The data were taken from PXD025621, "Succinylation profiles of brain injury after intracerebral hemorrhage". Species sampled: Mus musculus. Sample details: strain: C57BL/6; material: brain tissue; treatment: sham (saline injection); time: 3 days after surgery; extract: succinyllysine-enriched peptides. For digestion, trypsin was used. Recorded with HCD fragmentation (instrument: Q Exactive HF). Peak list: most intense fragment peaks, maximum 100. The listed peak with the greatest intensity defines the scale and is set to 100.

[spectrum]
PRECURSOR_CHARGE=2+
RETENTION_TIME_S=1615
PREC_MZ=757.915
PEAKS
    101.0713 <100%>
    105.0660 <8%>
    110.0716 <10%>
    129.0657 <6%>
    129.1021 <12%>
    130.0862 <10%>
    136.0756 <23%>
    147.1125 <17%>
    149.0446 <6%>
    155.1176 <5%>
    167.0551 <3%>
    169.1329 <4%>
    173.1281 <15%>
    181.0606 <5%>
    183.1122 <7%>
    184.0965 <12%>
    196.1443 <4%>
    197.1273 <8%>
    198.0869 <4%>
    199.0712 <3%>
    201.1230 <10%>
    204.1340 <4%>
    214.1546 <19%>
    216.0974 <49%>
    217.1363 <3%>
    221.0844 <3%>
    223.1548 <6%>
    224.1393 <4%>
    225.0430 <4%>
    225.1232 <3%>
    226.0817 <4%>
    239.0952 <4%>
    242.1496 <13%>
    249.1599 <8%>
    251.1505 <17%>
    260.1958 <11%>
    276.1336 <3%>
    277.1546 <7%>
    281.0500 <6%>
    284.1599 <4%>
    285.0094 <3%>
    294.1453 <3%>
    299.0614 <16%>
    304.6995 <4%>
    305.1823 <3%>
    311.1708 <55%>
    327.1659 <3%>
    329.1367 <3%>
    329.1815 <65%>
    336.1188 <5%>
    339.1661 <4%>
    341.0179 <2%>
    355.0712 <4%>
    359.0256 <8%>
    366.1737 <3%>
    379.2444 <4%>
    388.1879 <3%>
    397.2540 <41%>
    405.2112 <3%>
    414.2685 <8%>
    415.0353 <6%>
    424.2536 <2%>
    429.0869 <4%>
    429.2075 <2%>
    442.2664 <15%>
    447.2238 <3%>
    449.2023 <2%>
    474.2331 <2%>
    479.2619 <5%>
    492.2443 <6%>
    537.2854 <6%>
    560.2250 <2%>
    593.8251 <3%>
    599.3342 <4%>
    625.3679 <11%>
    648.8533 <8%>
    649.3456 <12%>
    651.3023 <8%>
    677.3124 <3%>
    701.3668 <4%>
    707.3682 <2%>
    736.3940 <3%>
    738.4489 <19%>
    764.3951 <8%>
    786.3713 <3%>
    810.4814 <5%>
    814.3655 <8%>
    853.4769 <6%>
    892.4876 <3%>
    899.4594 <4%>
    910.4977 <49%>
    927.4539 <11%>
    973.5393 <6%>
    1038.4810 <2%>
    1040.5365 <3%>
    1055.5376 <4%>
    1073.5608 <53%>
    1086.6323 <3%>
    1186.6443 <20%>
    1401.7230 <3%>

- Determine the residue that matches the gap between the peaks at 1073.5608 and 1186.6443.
  A difference of 113.0835 is observed; it matches leucine or isoleucine (L/I), residue mass 113.0841.

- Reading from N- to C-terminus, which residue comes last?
  Lysine (K).

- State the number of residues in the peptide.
  A total of 12 residues.

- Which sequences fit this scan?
  ISQLYGDLK(+100.02)HLK
Match probability: 99%
Alternatives: n/a

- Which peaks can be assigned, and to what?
  101.0713: Imm-Q | 329.1815: b3 | 311.1708: b3-H2O | 1073.5608: y8 | 910.4977: y7 | 216.0974: internal-SQ | 397.2540: y3 | 136.0756: Imm-Y | 1186.6443: y9 | 738.4489: y5 | 214.1546: internal-QL-CO | 147.1125: y1 | 251.1505: internal-HL | 442.2664: b4 | 173.1281: a2 | 242.1496: internal-QL | 649.3456: y10-NH3^2 | 129.1021: y1-H2O | 260.1958: y2 | 625.3679: y4 | 201.1230: b2 | 110.0716: Imm-H | 130.0862: y1-NH3 | 648.8533: y10-H2O^2 | 414.2685: a4 | 249.1599: internal-LY-CO | 277.1546: internal-LY | 183.1122: b2-H2O | 853.4769: y6 | 223.1548: internal-HL-CO | 537.2854: y8^2 | 492.2443: internal-SQLY | 336.1188: internal-YGD | 479.2619: internal-LK(+100.02)H | 379.2444: y3-H2O | 198.0869: internal-SQ-H2O | 701.3668: y11^2 | 366.1737: internal-K(+100.02)H | 593.8251: y9^2 | 1401.7230: y11 | 405.2112: internal-QLY | 892.4876: y7-H2O | 449.2023: internal-LYGD | 424.2536: b4-H2O